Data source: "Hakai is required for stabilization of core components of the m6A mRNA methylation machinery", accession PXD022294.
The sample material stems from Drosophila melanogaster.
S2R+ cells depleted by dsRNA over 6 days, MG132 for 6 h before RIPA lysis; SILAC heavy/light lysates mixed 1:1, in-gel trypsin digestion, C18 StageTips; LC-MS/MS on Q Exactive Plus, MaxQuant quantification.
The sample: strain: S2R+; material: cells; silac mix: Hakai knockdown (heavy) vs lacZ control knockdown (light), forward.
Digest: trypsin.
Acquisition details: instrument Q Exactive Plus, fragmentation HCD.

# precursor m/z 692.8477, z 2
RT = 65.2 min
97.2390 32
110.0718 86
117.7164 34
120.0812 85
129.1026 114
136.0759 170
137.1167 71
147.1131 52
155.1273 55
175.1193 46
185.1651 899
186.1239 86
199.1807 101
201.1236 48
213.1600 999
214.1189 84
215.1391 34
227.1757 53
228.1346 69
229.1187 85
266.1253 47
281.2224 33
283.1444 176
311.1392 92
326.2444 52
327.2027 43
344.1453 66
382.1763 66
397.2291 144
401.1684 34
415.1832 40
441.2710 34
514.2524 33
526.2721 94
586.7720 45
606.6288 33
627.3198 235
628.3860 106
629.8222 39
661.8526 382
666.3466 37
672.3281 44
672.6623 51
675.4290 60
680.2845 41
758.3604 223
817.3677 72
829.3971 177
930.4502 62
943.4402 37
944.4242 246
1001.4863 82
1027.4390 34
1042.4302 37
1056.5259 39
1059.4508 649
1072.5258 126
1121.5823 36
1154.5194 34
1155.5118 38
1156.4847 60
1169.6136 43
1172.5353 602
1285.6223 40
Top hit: VLIDDAMTENQK(+8.01) (prob. 0.99)
Modified residues: a heavy SILAC label on K12
Monoisotopic mass: 1383.6795 Da
Precursor mass error: +1.0 ppm
Matched intensity: 62%
Bond coverage: 9 of 11
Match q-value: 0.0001
Taxon: Drosophila melanogaster
Precursor neutral mass: 1383.681 Da
Ion assignments:
- y1, 155.1273
- y3, 397.2291
- y4, 526.2721
- y5, 627.3198
- y7, 829.3971
- y8, 944.4242
- y9, 1059.4508
- y10, 1172.5353
- y10++, 586.7720
- y11, 1285.6223
- b2, 213.1600
- b3, 326.2444
- b4, 441.2710
- y1-H2O, 137.1167
- y9-NH3, 1042.4302
- y10-H2O, 1154.5194
- y10-NH3, 1155.5118
- a2, 185.1651
- internal LI-CO, 199.1807
- internal ID-CO, 201.1236
- internal LI, 227.1757
- internal ID, 229.1187
- internal IDD, 344.1453
- internal IDDA, 415.1832